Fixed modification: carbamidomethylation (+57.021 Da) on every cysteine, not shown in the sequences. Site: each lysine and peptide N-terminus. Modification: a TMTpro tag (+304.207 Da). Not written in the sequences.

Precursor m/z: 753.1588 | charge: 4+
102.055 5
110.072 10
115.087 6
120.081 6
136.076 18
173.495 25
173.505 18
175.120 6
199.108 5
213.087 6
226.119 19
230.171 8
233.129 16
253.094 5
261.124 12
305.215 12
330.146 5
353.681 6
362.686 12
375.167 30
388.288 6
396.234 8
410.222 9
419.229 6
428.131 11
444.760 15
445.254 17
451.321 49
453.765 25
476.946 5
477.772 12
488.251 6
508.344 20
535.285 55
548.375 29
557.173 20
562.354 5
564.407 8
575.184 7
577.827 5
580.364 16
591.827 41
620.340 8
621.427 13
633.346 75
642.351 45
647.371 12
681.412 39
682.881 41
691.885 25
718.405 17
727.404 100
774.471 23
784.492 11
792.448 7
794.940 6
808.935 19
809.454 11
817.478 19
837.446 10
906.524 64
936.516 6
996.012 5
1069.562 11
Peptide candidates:
- NLDAVHDITVAYPYNIPQTEK, very strong
Mods: only the fixed ones | Theoretical neutral mass: 3008.6104 Da | Matched intensity: 74% | Taxon: Mus musculus | Order not shown by the fragments: N1-D3, P13-N15, P17-Q18
Interpreted peaks: 727.404 -> b_11++ | 633.346 -> b_9-H2O++ | 906.524 -> y_5 | 535.285 -> b_7++ | 451.321 -> y_1 | 642.351 -> b_9++ | 682.881 -> b_10-H2O++ | 591.827 -> b_8++ | 681.412 -> y_3 | 375.167 -> internal-PYN | 691.885 -> b_10++ | 453.765 -> y_5++ | 226.119 -> internal-PQ | 817.478 -> b_5 | 808.935 -> b_12++ | 136.076 -> imm. Y | 718.405 -> b_4 | 445.254 -> y_5-NH3++ | 580.364 -> y_2 | 233.129 -> internal-YP-CO | 444.760 -> y_5-H2O++ | 477.772 -> b_6++ | 647.371 -> b_3 | 261.124 -> internal-YP | 305.215 -> intact tag | 1069.562 -> b_7 | 110.072 -> imm. H | 396.234 -> y_4-H2O++ | 792.448 -> y_4-NH3 | 488.251 -> internal-PYNI | 936.516 -> b_6-H2O | 253.094 -> internal-HD | 102.055 -> imm. E | 562.354 -> y_2-H2O | 996.012 -> b_15++

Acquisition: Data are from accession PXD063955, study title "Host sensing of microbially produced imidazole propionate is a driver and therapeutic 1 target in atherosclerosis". Organism of origin: Mus musculus. Digested with trypsin. Note that the data were acquired on Orbitrap Fusion with HCD fragmentation.